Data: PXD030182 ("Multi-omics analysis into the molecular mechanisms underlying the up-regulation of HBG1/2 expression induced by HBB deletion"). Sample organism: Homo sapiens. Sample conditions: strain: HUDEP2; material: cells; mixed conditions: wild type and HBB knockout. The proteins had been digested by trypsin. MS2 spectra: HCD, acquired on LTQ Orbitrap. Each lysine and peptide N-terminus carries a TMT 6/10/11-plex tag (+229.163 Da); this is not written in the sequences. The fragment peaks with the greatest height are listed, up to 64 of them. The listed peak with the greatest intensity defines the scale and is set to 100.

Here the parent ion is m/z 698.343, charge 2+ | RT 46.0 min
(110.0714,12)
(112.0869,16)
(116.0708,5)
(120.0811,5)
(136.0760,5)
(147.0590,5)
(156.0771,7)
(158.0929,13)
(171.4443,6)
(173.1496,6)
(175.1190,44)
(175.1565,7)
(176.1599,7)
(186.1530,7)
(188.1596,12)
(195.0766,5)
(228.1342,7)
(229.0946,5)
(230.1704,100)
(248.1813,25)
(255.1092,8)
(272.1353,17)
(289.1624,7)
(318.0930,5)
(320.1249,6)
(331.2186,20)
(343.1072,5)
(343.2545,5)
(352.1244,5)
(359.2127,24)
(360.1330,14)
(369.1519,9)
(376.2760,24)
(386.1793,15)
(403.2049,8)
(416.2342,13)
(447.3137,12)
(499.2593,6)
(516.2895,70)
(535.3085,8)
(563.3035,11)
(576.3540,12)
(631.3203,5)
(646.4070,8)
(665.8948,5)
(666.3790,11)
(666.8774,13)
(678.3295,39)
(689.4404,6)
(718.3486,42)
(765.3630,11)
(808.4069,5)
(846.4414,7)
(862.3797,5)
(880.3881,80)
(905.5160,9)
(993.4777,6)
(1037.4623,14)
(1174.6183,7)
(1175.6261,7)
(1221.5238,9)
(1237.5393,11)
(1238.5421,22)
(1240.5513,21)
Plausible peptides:
1. EGFDSDINNR [0.99]
Modifications: only the fixed ones
Molecular formula: C55[13C]4H91N16[15N]O22
Theoretical neutral mass: 1394.6629 Da
Intensity explained: 64%
Bonds covered: 9 of 9
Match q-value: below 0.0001
Protein: Elongator complex protein 5 (ELP5, Q8TE02)
Location: 54-63
Measured neutral mass: 1394.671 Da
Interpreted peaks:
175.1190,y1
289.1624,y2
403.2049,y3
516.2895,y4
631.3203,y5
718.3486,y6
1037.4623,y9
359.2127,b1
416.2342,b2
563.3035,b3
678.3295,b4
765.3630,b5
880.3881,b6
993.4777,b7
158.0929,y1-NH3
272.1353,y2-NH3
386.1793,y3-NH3
499.2593,y4-NH3
862.3797,b6-H2O
331.2186,a1
535.3085,a3
228.1342,IN internal
229.0946,NN internal
318.0930,DSD internal
320.1249,GFD internal
112.0869,R-NH3 immonium
120.0811,F immonium
230.1704,intact tag